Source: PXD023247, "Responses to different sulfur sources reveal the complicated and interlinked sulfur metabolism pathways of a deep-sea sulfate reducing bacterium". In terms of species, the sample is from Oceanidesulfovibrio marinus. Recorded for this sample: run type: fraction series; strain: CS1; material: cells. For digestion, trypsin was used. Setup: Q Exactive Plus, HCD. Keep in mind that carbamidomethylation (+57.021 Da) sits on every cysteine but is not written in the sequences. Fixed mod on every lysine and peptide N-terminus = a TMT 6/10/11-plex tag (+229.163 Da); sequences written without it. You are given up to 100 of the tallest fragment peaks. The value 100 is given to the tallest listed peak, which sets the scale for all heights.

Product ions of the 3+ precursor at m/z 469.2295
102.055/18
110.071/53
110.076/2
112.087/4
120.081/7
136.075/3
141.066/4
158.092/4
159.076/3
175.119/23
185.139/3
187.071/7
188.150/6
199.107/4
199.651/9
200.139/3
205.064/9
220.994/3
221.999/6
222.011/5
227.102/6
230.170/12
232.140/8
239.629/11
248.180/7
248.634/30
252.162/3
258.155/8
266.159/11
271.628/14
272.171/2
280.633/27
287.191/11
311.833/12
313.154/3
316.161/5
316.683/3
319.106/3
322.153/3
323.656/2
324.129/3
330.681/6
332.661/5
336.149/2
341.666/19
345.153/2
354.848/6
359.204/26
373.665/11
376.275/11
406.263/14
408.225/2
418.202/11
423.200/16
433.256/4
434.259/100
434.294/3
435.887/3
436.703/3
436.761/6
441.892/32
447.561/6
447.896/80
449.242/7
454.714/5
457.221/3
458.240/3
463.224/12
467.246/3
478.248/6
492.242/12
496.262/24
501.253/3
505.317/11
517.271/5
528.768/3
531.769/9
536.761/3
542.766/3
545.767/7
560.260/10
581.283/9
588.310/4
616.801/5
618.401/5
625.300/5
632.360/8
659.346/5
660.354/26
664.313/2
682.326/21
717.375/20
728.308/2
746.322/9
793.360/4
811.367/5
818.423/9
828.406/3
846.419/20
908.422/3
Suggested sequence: GFPEGEHTM(ox)R [confident]
Calculated monoisotopic mass: 1404.6659 Da | Mass error: +0.6 ppm | Bond coverage: 8 of 9 | From protein: NADH-quinone oxidoreductase subunit D (DQK91_08940, A0A6P1ZI24) | Precursor neutral mass: 1404.667 Da | Order taken from the database: P3-E4
Assigned peaks:
imm E 102.055
imm H 110.071
imm R-NH3 112.087
imm F 120.081
y1-NH3 158.092
y1 175.119
whole tag 230.170
y4-CH4SO²⁺ 248.634
y2-CH4SO 258.155
y4-H2O²⁺ 271.628
y4²⁺ 280.633
b1 287.191
y5-CH4SO²⁺ 313.154
y2 322.153
internal-GEH 324.129
y5-H2O²⁺ 336.149
y6-CH4SO²⁺ 341.666
y5²⁺ 345.153
y3-CH4SO 359.204
y6²⁺ 373.665
a2 406.263
y3 423.200
b2 434.259
parent-CH4SO³⁺ 447.896
parent-H2O³⁺ 463.224
b7²⁺ 492.242
y4-CH4SO 496.262
b8²⁺ 542.766
y4 560.260
y5-CH4SO 625.300
a4 632.360
b4 660.354
y6-CH4SO 682.326
b5 717.375
y6-H2O 728.308
y6 746.322
y7-CH4SO 811.367
a6 818.423
b6-H2O 828.406
b6 846.419
y8-CH4SO 908.422